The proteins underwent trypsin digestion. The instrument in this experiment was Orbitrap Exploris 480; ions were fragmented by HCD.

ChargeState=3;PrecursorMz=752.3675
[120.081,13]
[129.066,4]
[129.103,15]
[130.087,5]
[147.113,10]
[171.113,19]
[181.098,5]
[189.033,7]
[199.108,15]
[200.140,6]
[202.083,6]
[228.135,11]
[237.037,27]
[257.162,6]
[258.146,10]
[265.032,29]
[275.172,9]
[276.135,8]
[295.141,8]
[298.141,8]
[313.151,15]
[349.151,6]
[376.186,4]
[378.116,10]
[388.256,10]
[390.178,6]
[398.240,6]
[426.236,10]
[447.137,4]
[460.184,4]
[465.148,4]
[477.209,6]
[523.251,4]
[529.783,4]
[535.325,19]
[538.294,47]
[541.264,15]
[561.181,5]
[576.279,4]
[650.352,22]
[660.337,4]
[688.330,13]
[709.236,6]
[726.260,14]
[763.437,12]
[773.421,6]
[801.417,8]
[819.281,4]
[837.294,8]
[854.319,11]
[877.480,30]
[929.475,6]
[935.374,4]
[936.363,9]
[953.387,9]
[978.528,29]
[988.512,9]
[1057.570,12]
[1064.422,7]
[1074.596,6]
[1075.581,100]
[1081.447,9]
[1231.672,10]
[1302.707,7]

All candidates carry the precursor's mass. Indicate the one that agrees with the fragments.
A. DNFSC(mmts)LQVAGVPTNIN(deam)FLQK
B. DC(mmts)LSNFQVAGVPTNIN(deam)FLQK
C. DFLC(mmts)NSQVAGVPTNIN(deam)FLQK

Option B: DC(mmts)LSNFQVAGVPTNIN(deam)FLQK. The b and y ion matches total 16 for A, 19 for B and 17 for C.

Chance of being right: 0.99
What each peak is: imm(F) = 120.081 | int. AG = 129.066 | y1-H2O = 129.103 | y1-NH3 = 130.087 | y1 = 147.113 | int. VA = 171.113 | int. PT-H2O = 181.098 | int. PT = 199.108 | int. QV-CO = 200.140 | int. SN = 202.083 | int. QV = 228.135 | a2 = 237.037 | y2-H2O = 257.162 | y2-NH3 = 258.146 | b2 = 265.032 | y2 = 275.172 | int. FQ = 276.135 | int. PTN-H2O = 295.141 | int. PTN = 313.151 | int. SNF = 349.151 | int. IN(deam)F = 376.186 | b3 = 378.116 | y3 = 388.256 | int. NFQ = 390.178 | int. PTNI = 426.236 | b4-H2O = 447.137 | b4 = 465.148 | int. SNFQ = 477.209 | y9-NH3++ = 529.783 | y4 = 535.325 | y9++ = 538.294 | int. PTNIN(deam) = 541.264 | b5-H2O = 561.181 | y5 = 650.352 | int. PTNIN(deam)F = 688.330 | b6-NH3 = 709.236 | b6 = 726.260 | y6 = 763.437 | b7-NH3 = 837.294 | b7 = 854.319 | y7 = 877.480 | b8-H2O = 935.374 | b8-NH3 = 936.363 | b8 = 953.387 | y8 = 978.528 | y9-H2O = 1057.570 | b10-NH3 = 1064.422 | y9 = 1075.581 | b10 = 1081.447 | y11 = 1231.672 | y12 = 1302.707